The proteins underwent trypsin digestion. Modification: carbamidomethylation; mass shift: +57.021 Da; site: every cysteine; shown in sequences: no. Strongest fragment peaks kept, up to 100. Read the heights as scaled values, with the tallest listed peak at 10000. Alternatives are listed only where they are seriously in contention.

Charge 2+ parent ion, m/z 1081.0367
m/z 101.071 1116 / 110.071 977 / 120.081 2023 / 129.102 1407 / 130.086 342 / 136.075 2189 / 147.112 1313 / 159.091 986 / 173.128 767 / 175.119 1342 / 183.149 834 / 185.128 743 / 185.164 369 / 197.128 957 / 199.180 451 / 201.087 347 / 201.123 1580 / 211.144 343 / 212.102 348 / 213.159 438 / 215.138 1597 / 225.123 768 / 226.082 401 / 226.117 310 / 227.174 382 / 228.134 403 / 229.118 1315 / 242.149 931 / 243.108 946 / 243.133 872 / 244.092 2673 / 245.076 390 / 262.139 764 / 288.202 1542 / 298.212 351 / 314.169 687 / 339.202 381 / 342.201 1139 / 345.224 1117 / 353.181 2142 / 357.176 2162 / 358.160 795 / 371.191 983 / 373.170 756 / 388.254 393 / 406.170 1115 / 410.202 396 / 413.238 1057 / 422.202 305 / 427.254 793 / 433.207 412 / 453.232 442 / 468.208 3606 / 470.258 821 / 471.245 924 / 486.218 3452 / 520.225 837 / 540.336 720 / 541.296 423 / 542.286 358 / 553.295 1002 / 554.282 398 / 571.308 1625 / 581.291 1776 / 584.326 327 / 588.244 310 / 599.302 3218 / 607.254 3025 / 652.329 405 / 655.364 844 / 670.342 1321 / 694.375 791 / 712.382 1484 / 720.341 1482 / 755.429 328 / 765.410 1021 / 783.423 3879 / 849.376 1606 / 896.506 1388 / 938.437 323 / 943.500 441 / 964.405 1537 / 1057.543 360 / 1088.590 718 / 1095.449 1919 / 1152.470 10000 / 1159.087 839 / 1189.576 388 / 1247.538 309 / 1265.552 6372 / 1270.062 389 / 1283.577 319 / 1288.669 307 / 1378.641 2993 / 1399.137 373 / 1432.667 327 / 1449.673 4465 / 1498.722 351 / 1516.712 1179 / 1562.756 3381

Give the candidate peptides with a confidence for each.
ELQDIIAILGMDELSEEDK
Chance of being right: 0.99
Also possible: nothing close

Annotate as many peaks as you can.
y10 (1152.470), y11 (1265.552), y13 (1449.673), b7 (783.423), b4-H2O (468.208), b4 (486.218), y14 (1562.756), b5 (599.302), y5 (607.254), y12 (1378.641), internal QD (244.092), internal LQD (357.176), b3-H2O (353.181), y9 (1095.449), b5-H2O (581.291), a5 (571.308), y7 (849.376), a2 (215.138), internal LS (201.123), y8 (964.405), b6 (712.382), y6 (720.341), y1-H2O (129.102), b8 (896.506), internal DI (229.118), y1 (147.112), internal DII (342.201), imm(Q) (101.071), internal DIIA (413.238), b7-H2O (765.410), b3 (371.191), internal LQ (242.149), b2 (243.133), y4 (520.225), internal LQDI (470.258), internal DEL (358.160), b6-H2O (694.375), b2-H2O (225.123), internal LS-CO (173.128), y2 (262.139), y3-H2O (373.170), internal IA (185.128), internal II-CO (199.180), internal DE (245.076), internal II (227.174), internal IIA (298.212), y1-NH3 (130.086), a7 (755.429), y11-H2O (1247.538)